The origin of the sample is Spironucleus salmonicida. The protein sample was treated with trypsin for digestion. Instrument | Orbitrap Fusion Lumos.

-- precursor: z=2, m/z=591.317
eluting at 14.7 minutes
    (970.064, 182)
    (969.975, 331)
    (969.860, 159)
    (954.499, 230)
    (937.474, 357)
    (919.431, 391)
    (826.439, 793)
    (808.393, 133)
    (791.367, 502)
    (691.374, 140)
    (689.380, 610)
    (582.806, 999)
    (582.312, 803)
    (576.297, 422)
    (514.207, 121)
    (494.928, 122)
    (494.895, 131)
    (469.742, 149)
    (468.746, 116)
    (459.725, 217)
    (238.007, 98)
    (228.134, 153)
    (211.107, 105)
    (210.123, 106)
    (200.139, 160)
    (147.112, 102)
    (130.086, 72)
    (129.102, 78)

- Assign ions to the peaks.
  {"147.112": "y1", "576.297": "y5", "689.380": "y6", "826.439": "y7", "954.499": "y8", "228.134": "b2", "808.393": "b7", "129.102": "y1-H2O", "130.086": "y1-NH3", "937.474": "y8-NH3", "468.746": "y8-H2O++", "210.123": "b2-H2O", "211.107": "b2-NH3", "791.367": "b7-NH3", "919.431": "b8-NH3", "459.725": "b8-H2O++", "200.139": "a2", "582.312": "parent-H2O++", "582.806": "parent-NH3++"}

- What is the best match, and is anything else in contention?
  {"QVQHLSDQVK": "secure"}

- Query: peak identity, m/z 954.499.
  The ion observed at m/z 954.499 is y8. It represents the last 8 residues (QHLSDQVK), charge 1+.

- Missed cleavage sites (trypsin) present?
  Missed sites: 0.

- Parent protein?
  Uncharacterized protein (SS50377_15507, V6LIS8), residues 158 to 167.

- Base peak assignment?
  The ion parent-NH3++ gives the peak at m/z 582.806; it corresponds to the whole peptide after loss of ammonia.